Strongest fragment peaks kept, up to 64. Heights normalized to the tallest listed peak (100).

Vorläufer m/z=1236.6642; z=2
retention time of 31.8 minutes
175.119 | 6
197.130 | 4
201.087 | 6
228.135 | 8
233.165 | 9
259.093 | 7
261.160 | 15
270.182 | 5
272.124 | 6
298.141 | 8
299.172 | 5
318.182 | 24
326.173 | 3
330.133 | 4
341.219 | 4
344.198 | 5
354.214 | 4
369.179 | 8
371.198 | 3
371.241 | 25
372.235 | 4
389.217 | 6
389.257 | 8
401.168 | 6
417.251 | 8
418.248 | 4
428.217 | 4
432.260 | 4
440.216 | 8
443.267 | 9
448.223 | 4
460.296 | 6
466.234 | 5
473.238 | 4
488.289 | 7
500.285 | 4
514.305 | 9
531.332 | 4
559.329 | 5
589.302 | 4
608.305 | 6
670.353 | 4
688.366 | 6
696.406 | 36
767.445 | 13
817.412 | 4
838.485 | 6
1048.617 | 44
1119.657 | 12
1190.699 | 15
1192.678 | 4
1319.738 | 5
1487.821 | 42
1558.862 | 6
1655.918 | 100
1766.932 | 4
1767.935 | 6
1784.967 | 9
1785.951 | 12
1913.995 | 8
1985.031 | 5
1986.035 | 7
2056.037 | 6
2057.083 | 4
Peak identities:
175.119  y1
197.130  int PV
201.087  int AE
228.135  int GVA
233.165  a2
259.093  int EE
261.160  b2
270.182  int LGV
272.124  int AAE
298.141  int EPA
299.172  int GVAA
318.182  b3
326.173  int PVE
330.133  int AEE
341.219  int LGVA
354.214  y3-NH3
369.179  int APAE
371.241  y3
389.257  a4
401.168  int AAEE
417.251  b4
440.216  int PAEAA
460.296  a5
466.234  int PAPAE
488.289  b5
500.285  y4
531.332  a6
559.329  b6
670.353  b7-H2O
688.366  b7
696.406  y6
767.445  y7
817.412  b8
838.485  y8
1048.617  y10
1119.657  y11
1190.699  y12
1319.738  y13
1487.821  y15
1558.862  y16
1655.918  y17
1766.932  y18-H2O
1767.935  y18-NH3
1784.967  y18
1913.995  y19
1985.031  y20
1986.035  y20 isotope
Best hit: FLGVAAEEPAPAEAAPLAAPVEPVR (confident, 99%)
Modifications: none | Monoisotopic mass: 2471.3060 Da | Mass error: +3.2 ppm | Intensity explained: 86% | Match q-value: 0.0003 | From protein: Uncharacterized protein (NITMOv2_0186, A0A0K2G6M7) | Residues: 115-139 | Taxon: Nitrospira moscoviensis | Observed mass: 2471.314 Da | Order not fixed by the main ion series: F1-L2, P11-A12, P16-L17, P20-V21, P23-V24

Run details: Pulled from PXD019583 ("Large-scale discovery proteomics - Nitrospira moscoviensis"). The biological source of the sample is Nitrospira moscoviensis. Recorded for this sample: strain: M-1; genome: NZ_CP011801.1; material: cells; medium: NOB mineral salts medium with nitrite; setting: membrane bioreactor, steady state; extract: membrane protein fraction (DDM solubilised). Digested with trypsin. Spectrometer: Q Exactive.